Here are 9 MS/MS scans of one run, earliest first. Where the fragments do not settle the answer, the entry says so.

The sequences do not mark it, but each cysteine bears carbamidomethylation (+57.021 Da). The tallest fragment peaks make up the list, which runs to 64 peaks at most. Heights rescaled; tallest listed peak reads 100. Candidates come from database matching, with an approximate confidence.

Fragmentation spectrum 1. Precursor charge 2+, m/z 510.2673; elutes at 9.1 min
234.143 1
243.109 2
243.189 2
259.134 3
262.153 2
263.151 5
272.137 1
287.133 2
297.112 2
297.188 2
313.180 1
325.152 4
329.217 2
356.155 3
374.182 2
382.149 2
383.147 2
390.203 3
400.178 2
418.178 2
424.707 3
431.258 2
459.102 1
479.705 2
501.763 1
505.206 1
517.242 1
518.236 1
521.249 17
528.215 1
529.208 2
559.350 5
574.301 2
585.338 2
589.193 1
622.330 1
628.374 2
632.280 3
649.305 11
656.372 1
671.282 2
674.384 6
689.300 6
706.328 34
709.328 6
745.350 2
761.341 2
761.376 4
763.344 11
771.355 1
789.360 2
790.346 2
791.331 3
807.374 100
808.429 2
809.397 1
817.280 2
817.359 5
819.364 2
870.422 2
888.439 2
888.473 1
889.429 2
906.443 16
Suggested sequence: IVTGQMQSR - 99%
Mods: none
Cleavages seen: 7 of 8
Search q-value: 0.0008
Measured neutral mass: 1018.520 Da
Assigned peaks:
234.143 1 none
243.109 2 none
243.189 2 none
259.134 3 none
262.153 2 y2
263.151 5 none
272.137 1 none
287.133 2 internal TGQ
297.112 2 none
297.188 2 none
313.180 1 none
325.152 4 y5++
329.217 2 none
356.155 3 none
374.182 2 none
382.149 2 none
383.147 2 none
390.203 3 y3
400.178 2 none
418.178 2 none
424.707 3 none
431.258 2 none
459.102 1 none
479.705 2 none
501.763 1 none
505.206 1 none
517.242 1 none
518.236 1 none
521.249 17 y4
528.215 1 none
529.208 2 none
559.350 5 none
574.301 2 none
585.338 2 none
589.193 1 none
622.330 1 none
628.374 2 none
632.280 3 y5-NH3
649.305 11 y5
656.372 1 none
671.282 2 none
674.384 6 none
689.300 6 y6-NH3
706.328 34 y6
709.328 6 none
745.350 2 none
761.341 2 none
761.376 4 none
763.344 11 none
771.355 1 none
789.360 2 y7-H2O
790.346 2 y7-NH3
791.331 3 none
807.374 100 y7
808.429 2 none
809.397 1 none
817.280 2 none
817.359 5 none
819.364 2 none
870.422 2 none
888.439 2 y8-H2O
888.473 1 none
889.429 2 none
906.443 16 y8

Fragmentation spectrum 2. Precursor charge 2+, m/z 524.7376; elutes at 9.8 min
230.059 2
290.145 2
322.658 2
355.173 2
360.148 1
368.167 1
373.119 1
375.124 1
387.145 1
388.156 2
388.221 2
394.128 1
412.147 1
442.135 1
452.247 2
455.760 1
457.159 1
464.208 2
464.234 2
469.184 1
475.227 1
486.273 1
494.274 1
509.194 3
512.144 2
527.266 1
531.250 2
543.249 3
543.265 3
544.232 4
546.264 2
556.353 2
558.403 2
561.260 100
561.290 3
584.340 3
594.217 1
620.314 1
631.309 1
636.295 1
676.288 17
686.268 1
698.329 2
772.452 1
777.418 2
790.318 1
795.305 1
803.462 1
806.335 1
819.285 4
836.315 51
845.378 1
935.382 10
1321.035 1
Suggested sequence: IVCDPSSDR - 99%
Mods: only the fixed ones
Cleavages seen: 6 of 8
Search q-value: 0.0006
Measured neutral mass: 1047.461 Da
Assigned peaks:
230.059 2 none
290.145 2 y2
322.658 2 none
355.173 2 none
360.148 1 y3-NH3
368.167 1 none
373.119 1 internal CDP
375.124 1 none
387.145 1 none
388.156 2 none
388.221 2 none
394.128 1 none
412.147 1 none
442.135 1 none
452.247 2 none
455.760 1 none
457.159 1 none
464.208 2 y4
464.234 2 none
469.184 1 none
475.227 1 none
486.273 1 none
494.274 1 none
509.194 3 none
512.144 2 none
527.266 1 none
531.250 2 none
543.249 3 y5-H2O
543.265 3 none
544.232 4 y5-NH3
546.264 2 none
556.353 2 none
558.403 2 none
561.260 100 y5
561.290 3 none
584.340 3 none
594.217 1 none
620.314 1 none
631.309 1 none
636.295 1 none
676.288 17 y6
686.268 1 none
698.329 2 none
772.452 1 none
777.418 2 none
790.318 1 none
795.305 1 none
803.462 1 none
806.335 1 none
819.285 4 y7-NH3
836.315 51 y7
845.378 1 none
935.382 10 y8
1321.035 1 none

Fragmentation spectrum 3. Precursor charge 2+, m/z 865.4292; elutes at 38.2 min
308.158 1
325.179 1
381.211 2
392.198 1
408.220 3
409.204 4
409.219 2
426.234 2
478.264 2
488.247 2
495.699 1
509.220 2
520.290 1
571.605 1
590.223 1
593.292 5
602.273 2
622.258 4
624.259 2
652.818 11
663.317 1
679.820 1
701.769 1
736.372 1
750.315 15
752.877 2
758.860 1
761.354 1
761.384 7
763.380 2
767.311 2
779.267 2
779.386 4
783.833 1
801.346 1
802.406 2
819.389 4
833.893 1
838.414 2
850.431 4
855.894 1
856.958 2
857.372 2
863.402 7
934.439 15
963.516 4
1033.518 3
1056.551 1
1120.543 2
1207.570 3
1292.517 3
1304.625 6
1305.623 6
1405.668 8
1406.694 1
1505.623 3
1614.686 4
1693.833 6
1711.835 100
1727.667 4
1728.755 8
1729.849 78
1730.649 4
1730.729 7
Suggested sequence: QPVTPSSVAIQCGETR - 99%
Mods: only the fixed ones
Cleavages seen: 10 of 15
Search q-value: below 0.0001
Measured neutral mass: 1728.844 Da
Assigned peaks:
308.158 1 b3-NH3
325.179 1 none
381.211 2 none
392.198 1 none
408.220 3 b4-H2O
409.204 4 b4-NH3
409.219 2 none
426.234 2 b4
478.264 2 none
488.247 2 none
495.699 1 none
509.220 2 none
520.290 1 none
571.605 1 none
590.223 1 none
593.292 5 b6-NH3
602.273 2 none
622.258 4 y5
624.259 2 none
652.818 11 y12++
663.317 1 none
679.820 1 none
701.769 1 none
736.372 1 none
750.315 15 y6
752.877 2 y14++
758.860 1 none
761.354 1 none
761.384 7 none
763.380 2 none
767.311 2 none
779.267 2 none
779.386 4 b8-NH3
783.833 1 none
801.346 1 none
802.406 2 none
819.389 4 none
833.893 1 none
838.414 2 none
850.431 4 b9-NH3
855.894 1 none
856.958 2 none
857.372 2 none
863.402 7 y7
934.439 15 y8
963.516 4 b10-NH3
1033.518 3 y9
1056.551 1 none
1120.543 2 y10
1207.570 3 y11
1292.517 3 none
1304.625 6 y12
1305.623 6 y12 iso1
1405.668 8 y13
1406.694 1 none
1505.623 3 none
1614.686 4 none
1693.833 6 none
1711.835 100 none
1727.667 4 none
1728.755 8 none
1729.849 78 prec
1730.649 4 none
1730.729 7 none

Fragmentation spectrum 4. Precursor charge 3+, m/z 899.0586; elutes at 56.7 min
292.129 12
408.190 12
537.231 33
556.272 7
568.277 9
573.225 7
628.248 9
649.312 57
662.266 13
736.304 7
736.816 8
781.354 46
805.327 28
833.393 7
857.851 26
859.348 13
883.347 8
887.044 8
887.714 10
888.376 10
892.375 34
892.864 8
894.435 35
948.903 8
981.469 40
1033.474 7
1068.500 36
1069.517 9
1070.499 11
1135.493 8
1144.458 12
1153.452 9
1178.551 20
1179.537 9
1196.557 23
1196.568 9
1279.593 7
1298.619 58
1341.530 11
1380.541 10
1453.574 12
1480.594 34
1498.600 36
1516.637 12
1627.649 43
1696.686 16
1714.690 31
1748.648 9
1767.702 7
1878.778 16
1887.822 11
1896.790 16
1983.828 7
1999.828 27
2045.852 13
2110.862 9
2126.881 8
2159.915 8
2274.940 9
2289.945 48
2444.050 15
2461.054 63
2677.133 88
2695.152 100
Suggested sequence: SFGLYQHCCTSGTQSSLMLETCK - 99%
Mods: only the fixed ones
Cleavages seen: 16 of 22
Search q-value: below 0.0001
Measured neutral mass: 2694.154 Da
Assigned peaks:
292.129 12 b3
408.190 12 y3
537.231 33 y4
556.272 7 none
568.277 9 b5
573.225 7 none
628.248 9 none
649.312 57 y11++
662.266 13 b11-H2O++
736.304 7 none
736.816 8 none
781.354 46 y6
805.327 28 b14-H2O++
833.393 7 b7
857.851 26 b15++
859.348 13 none
883.347 8 none
887.044 8 none
887.714 10 none
888.376 10 none
892.375 34 none
892.864 8 b16-NH3++
894.435 35 y7
948.903 8 b17-H2O++
981.469 40 y8
1033.474 7 none
1068.500 36 y9
1069.517 9 none
1070.499 11 none
1135.493 8 b20-H2O++
1144.458 12 none
1153.452 9 b9
1178.551 20 y10-H2O
1179.537 9 y10-NH3
1196.557 23 none
1196.568 9 y10
1279.593 7 y11-H2O
1298.619 58 none
1341.530 11 b11
1380.541 10 b12-H2O
1453.574 12 none
1480.594 34 none
1498.600 36 none
1516.637 12 none
1627.649 43 b14
1696.686 16 b15-H2O
1714.690 31 b15
1748.648 9 none
1767.702 7 none
1878.778 16 none
1887.822 11 none
1896.790 16 b17-H2O
1983.828 7 none
1999.828 27 y17
2045.852 13 b18
2110.862 9 y18-NH3
2126.881 8 none
2159.915 8 none
2274.940 9 none
2289.945 48 none
2444.050 15 y21-NH3
2461.054 63 y21
2677.133 88 none
2695.152 100 prec

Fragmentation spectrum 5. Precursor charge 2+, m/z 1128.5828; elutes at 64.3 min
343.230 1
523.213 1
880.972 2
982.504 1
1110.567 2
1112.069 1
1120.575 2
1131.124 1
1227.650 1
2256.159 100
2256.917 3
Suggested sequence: KVFSNIGGAYDANTGVFTAPVK - 60%
Measured neutral mass: 2255.151 Da
Assigned peaks:
343.230 1 y3
523.213 1 none
880.972 2 none
982.504 1 none
1110.567 2 none
1112.069 1 none
1120.575 2 none
1131.124 1 none
1227.650 1 none
2256.159 100 prec
2256.917 3 none

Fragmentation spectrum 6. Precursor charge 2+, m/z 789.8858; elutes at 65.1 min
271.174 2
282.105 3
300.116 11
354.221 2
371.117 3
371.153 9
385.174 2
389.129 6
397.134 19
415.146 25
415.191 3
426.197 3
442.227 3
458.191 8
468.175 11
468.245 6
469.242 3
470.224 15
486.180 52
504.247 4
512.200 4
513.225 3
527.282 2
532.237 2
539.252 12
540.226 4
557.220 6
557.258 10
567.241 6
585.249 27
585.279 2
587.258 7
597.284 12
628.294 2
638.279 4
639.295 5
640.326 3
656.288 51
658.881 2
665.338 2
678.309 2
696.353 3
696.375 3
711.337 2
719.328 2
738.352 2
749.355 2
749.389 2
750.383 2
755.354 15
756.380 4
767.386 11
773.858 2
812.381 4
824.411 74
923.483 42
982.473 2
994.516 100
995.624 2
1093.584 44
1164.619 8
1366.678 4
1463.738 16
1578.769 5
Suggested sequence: DPSDAVAVGAVESSFK - 99%
Mods: none
Cleavages seen: 12 of 15
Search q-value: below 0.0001
Measured neutral mass: 1577.757 Da
Assigned peaks:
271.174 2 none
282.105 3 b3-H2O
300.116 11 b3
354.221 2 none
371.117 3 none
371.153 9 internal PSDA
385.174 2 none
389.129 6 none
397.134 19 b4-H2O
415.146 25 b4
415.191 3 none
426.197 3 none
442.227 3 none
458.191 8 none
468.175 11 b5-H2O
468.245 6 y4
469.242 3 none
470.224 15 internal PSDAV
486.180 52 b5
504.247 4 none
512.200 4 none
513.225 3 none
527.282 2 none
532.237 2 none
539.252 12 none
540.226 4 none
557.220 6 none
557.258 10 a6
567.241 6 b6-H2O
585.249 27 b6
585.279 2 none
587.258 7 none
597.284 12 y5
628.294 2 a7
638.279 4 b7-H2O
639.295 5 none
640.326 3 y13++
656.288 51 b7
658.881 2 none
665.338 2 none
678.309 2 none
696.353 3 y6
696.375 3 none
711.337 2 none
719.328 2 none
738.352 2 none
749.355 2 none
749.389 2 y7-H2O
750.383 2 none
755.354 15 b8
756.380 4 none
767.386 11 y7
773.858 2 none
812.381 4 b9
824.411 74 y8
923.483 42 y9
982.473 2 b11
994.516 100 y10
995.624 2 none
1093.584 44 y11
1164.619 8 y12
1366.678 4 y14
1463.738 16 y15
1578.769 5 none

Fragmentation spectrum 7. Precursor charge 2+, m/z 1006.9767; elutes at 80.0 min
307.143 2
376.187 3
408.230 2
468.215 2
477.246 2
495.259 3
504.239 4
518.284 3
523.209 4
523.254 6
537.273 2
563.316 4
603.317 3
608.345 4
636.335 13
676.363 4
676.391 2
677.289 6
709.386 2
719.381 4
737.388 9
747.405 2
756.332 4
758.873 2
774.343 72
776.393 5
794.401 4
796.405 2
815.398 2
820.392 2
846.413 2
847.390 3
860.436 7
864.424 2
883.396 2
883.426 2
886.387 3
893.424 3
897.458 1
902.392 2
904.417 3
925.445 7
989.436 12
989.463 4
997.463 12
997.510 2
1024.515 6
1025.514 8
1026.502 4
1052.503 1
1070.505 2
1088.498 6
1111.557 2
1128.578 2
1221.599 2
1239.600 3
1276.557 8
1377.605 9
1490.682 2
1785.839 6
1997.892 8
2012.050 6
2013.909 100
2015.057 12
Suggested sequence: EVFFLTGMVSQPPGTDCK - 99%
Mods: only the fixed ones
Cleavages seen: 12 of 17
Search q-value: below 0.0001
Measured neutral mass: 2011.939 Da
Assigned peaks:
307.143 2 y2
376.187 3 b3
408.230 2 none
468.215 2 none
477.246 2 none
495.259 3 a4
504.239 4 none
518.284 3 none
523.209 4 y4
523.254 6 b4
537.273 2 none
563.316 4 none
603.317 3 none
608.345 4 a5
636.335 13 b5
676.363 4 none
676.391 2 none
677.289 6 y6
709.386 2 a6
719.381 4 b6-H2O
737.388 9 b6
747.405 2 none
756.332 4 y7-H2O
758.873 2 none
774.343 72 y7
776.393 5 b7-H2O
794.401 4 b7
796.405 2 none
815.398 2 none
820.392 2 none
846.413 2 none
847.390 3 none
860.436 7 none
864.424 2 none
883.396 2 none
883.426 2 none
886.387 3 none
893.424 3 none
897.458 1 none
902.392 2 y8
904.417 3 none
925.445 7 b8
989.436 12 y9
989.463 4 none
997.463 12 none
997.510 2 none
1024.515 6 b9
1025.514 8 b9 iso1
1026.502 4 none
1052.503 1 none
1070.505 2 y10-H2O
1088.498 6 y10
1111.557 2 b10
1128.578 2 none
1221.599 2 b11-H2O
1239.600 3 b11
1276.557 8 y12
1377.605 9 y13
1490.682 2 y14
1785.839 6 none
1997.892 8 none
2012.050 6 none
2013.909 100 none
2015.057 12 none

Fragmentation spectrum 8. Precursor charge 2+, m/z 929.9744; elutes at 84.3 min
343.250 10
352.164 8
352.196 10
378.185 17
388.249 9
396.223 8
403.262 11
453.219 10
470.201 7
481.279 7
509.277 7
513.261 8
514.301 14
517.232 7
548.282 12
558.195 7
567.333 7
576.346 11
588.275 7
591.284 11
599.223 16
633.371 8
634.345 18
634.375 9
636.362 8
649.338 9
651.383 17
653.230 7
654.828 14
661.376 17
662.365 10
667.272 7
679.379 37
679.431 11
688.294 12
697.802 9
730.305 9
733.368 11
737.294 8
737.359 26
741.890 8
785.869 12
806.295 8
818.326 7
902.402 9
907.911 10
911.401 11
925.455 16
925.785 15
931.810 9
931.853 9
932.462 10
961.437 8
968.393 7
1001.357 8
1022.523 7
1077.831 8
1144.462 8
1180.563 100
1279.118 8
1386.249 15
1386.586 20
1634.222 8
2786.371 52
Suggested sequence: FFTLGLPTGSTPLGCYK - 90%
Mods: only the fixed ones
Cleavages seen: 5 of 16
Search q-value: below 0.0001
Measured neutral mass: 1857.934 Da
Assigned peaks:
343.250 10 none
352.164 8 none
352.196 10 none
378.185 17 b3-H2O
388.249 9 none
396.223 8 none
403.262 11 none
453.219 10 none
470.201 7 y3
481.279 7 a4
509.277 7 b4
513.261 8 none
514.301 14 none
517.232 7 none
548.282 12 b5-H2O
558.195 7 none
567.333 7 none
576.346 11 none
588.275 7 none
591.284 11 none
599.223 16 none
633.371 8 none
634.345 18 none
634.375 9 none
636.362 8 none
649.338 9 none
651.383 17 a6
653.230 7 none
654.828 14 none
661.376 17 b6-H2O
662.365 10 none
667.272 7 none
679.379 37 b6
679.431 11 none
688.294 12 none
697.802 9 none
730.305 9 none
733.368 11 none
737.294 8 none
737.359 26 y6
741.890 8 none
785.869 12 none
806.295 8 none
818.326 7 none
902.402 9 none
907.911 10 none
911.401 11 none
925.455 16 y8
925.785 15 none
931.810 9 none
931.853 9 none
932.462 10 none
961.437 8 none
968.393 7 none
1001.357 8 none
1022.523 7 none
1077.831 8 none
1144.462 8 none
1180.563 100 y11
1279.118 8 none
1386.249 15 none
1386.586 20 none
1634.222 8 none
2786.371 52 none

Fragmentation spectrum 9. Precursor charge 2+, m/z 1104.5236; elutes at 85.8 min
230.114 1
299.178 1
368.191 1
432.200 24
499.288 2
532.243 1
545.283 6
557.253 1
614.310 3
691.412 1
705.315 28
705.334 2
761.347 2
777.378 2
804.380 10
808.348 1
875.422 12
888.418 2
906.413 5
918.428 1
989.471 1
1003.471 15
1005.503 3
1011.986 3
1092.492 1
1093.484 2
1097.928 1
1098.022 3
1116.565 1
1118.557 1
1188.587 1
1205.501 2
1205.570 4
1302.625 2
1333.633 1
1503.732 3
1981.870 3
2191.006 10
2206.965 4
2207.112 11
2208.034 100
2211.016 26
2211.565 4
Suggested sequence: NALSLDYEDALQAVCLPCR - 99%
Mods: only the fixed ones
Cleavages seen: 12 of 18
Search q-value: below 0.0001
Measured neutral mass: 2207.033 Da
Assigned peaks:
230.114 1 none
299.178 1 none
368.191 1 b4-H2O
432.200 24 y3
499.288 2 b5
532.243 1 none
545.283 6 y4
557.253 1 none
614.310 3 b6
691.412 1 none
705.315 28 y5
705.334 2 none
761.347 2 none
777.378 2 b7
804.380 10 y6
808.348 1 none
875.422 12 y7
888.418 2 b8-H2O
906.413 5 b8
918.428 1 none
989.471 1 none
1003.471 15 y8
1005.503 3 none
1011.986 3 y17++
1092.492 1 b10
1093.484 2 none
1097.928 1 none
1098.022 3 none
1116.565 1 y9
1118.557 1 none
1188.587 1 none
1205.501 2 none
1205.570 4 b11
1302.625 2 y11
1333.633 1 b12
1503.732 3 b14
1981.870 3 none
2191.006 10 none
2206.965 4 none
2207.112 11 none
2208.034 100 prec
2211.016 26 none
2211.565 4 none

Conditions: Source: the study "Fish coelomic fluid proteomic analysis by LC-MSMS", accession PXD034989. Proteins were proteolysed with trypsin. What were the spectra measured on? timsTOF Pro.